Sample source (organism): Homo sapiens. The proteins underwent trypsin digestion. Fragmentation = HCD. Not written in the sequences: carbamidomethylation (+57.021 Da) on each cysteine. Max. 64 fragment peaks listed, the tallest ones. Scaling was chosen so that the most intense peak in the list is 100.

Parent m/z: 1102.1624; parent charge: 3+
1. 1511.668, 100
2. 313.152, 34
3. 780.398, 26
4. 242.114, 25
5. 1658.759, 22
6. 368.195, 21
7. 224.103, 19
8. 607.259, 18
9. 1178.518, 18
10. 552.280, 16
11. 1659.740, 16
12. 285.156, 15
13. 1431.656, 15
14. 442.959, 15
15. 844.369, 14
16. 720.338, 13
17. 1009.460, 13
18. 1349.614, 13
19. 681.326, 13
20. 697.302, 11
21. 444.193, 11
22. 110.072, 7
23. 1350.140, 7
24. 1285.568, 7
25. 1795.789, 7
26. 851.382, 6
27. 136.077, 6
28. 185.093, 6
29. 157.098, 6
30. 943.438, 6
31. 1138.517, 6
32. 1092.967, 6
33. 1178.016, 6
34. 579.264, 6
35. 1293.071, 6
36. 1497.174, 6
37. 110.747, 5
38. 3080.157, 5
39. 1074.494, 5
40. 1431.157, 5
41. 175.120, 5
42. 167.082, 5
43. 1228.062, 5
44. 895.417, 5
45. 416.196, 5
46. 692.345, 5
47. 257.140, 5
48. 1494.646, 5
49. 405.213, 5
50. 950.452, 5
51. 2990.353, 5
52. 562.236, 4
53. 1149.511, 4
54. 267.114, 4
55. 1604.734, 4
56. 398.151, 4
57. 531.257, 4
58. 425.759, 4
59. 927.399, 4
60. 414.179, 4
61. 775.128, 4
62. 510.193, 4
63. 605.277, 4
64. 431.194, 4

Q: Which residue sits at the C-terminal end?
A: Arginine (R).

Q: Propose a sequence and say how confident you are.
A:
#1 PSGAMYLMVGIEMEHFPEFENDVEFTER: 99%

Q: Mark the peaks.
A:
- 110.07: imm(H)
- 136.08: imm(Y)
- 157.10: a2
- 167.08: b2-H2O
- 175.12: y1
- 185.09: b2
- 224.10: b3-H2O
- 242.11: b3
- 285.16: a4
- 313.15: b4
- 398.15: internal-MEH
- 405.21: y3
- 414.18: internal-EHF
- 416.20: a5
- 444.19: b5
- 552.28: y4
- 579.26: a6
- 607.26: b6
- 681.33: y5
- 692.35: a7
- 720.34: b7
- 780.40: y6
- 851.38: b8
- 895.42: y7
- 950.45: b9
- 1009.46: y8
- 1092.97: y17²⁺
- 1138.52: y9
- 1149.51: y18²⁺
- 1178.02: y19²⁺
- 1285.57: y10
- 1293.07: y21²⁺
- 1349.61: y22²⁺
- 1431.16: y23²⁺
- 1431.66: y23²⁺+i
- 1494.65: y12-NH3
- 1511.67: y12
- 1658.76: y13
- 1795.79: y14

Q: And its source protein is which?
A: Tyrosine aminotransferase (TAT, P17735), residues 368 to 395.

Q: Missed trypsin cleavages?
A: No site was missed.